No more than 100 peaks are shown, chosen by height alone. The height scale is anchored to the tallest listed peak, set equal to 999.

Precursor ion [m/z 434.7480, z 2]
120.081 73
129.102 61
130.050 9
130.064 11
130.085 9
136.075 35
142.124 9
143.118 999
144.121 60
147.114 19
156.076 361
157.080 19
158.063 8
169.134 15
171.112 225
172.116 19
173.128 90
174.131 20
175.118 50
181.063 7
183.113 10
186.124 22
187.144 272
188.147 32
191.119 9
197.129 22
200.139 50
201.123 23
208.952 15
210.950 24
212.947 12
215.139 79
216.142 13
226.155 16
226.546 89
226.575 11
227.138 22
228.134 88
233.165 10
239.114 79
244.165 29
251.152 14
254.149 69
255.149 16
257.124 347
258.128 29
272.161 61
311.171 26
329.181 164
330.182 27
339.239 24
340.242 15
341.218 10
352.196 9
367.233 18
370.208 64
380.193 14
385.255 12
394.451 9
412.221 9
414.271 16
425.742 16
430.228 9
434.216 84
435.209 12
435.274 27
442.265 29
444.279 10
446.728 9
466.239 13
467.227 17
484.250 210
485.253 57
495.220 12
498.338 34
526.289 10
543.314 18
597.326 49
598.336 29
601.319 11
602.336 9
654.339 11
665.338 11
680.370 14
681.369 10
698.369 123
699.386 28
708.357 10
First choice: GITINITH
Chance of being right: 0.99
Modified residues: none; Calculated monoisotopic mass: 867.4814 Da; Mass error: +0.0 ppm; Intensity explained: 73%; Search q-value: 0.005; Observed mass: 867.481 Da; Specificity: one end was not made by the enzyme; Residues the ladder does not order: G1-I2
Assignments: 143.118 -> a2, 156.076 -> y1, 257.124 -> y2, 187.144 -> IT-CO internal, 171.112 -> b2, 484.250 -> y4, 329.181 -> TIN internal, 228.134 -> IN internal, 239.114 -> y2-H2O, 215.139 -> IT internal, 254.149 -> b3-H2O, 370.208 -> y3, 272.161 -> b3, 144.121 -> a2 isotope, 485.253 -> y4 isotope, 200.139 -> IN-CO internal, 188.147 -> IT-CO internal isotope, 442.265 -> ITIN internal, 244.165 -> a3, 258.128 -> y2 isotope, 330.182 -> TIN internal isotope, 311.171 -> TIN-H2O internal, 197.129 -> IT-H2O internal, 157.080 -> y1 isotope, 172.116 -> b2 isotope, 367.233 -> b4-H2O, 467.227 -> y4-NH3, 425.742 -> precursor-H2O^2+, 680.370 -> y6-H2O, 216.142 -> IT internal isotope, 466.239 -> y4-H2O, 681.369 -> y6-H2O isotope, 341.218 -> INI internal, 352.196 -> y3-H2O

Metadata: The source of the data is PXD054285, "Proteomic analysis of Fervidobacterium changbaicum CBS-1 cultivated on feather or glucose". The sample under study is from Fervidobacterium changbaicum. Sample conditions: strain: CBS-1; genome: CP026721. The digesting enzyme was trypsin. The data come from Orbitrap Exploris 480.